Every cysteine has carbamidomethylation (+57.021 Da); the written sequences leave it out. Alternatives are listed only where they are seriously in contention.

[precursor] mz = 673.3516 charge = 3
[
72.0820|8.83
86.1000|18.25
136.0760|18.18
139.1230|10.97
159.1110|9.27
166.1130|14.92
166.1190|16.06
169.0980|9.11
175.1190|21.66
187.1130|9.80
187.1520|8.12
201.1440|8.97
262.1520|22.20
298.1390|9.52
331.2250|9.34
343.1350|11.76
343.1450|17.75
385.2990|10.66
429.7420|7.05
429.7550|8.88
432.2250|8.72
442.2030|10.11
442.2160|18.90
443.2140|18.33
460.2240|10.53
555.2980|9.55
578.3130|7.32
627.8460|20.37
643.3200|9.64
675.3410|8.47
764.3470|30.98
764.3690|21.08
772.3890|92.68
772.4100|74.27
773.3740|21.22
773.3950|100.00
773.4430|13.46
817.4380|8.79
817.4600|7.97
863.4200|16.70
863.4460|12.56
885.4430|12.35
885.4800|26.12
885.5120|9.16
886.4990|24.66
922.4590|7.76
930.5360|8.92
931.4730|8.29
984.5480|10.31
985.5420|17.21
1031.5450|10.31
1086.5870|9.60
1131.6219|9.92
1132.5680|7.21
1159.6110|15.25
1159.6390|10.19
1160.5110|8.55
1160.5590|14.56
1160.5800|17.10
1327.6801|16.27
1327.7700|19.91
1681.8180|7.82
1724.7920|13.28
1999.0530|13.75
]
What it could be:
1. YLSREDVPAEVVEAERR: 90%
Precursor mass error: +5.0 ppm
Intensity explained: 19%
Cleavages seen: 5 of 16
Neutral mass: 2017.033 Da
Order not fixed by the main ion series: Y1-D6, P8-E10, V11-E15
Fragment assignments:
- 175.1190: y1
- 331.2250: y2
- 166.1130: y2^2
- 429.7420: y7^2
- 578.3130: y10^2
- 627.8460: y11^2
- 764.3470: b6
- 863.4200: b7
- 432.2250: b7^2
- 1160.5590: b10
- 922.4590: b16^2
- 643.3200: y5-NH3
- 1132.5680: a10
- 72.0820: imm V
- 136.0760: imm Y

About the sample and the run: The material is from Streptomyces globisporus. The sample: material: mycelium; setting: rhizosphere isolate of wild medicinal plants; medium: ISP-4 broth; time: 3 days growth; extract: intracellular proteins, tryptic digest. enzyme=trypsin. These spectra were measured on TripleTOF 5600.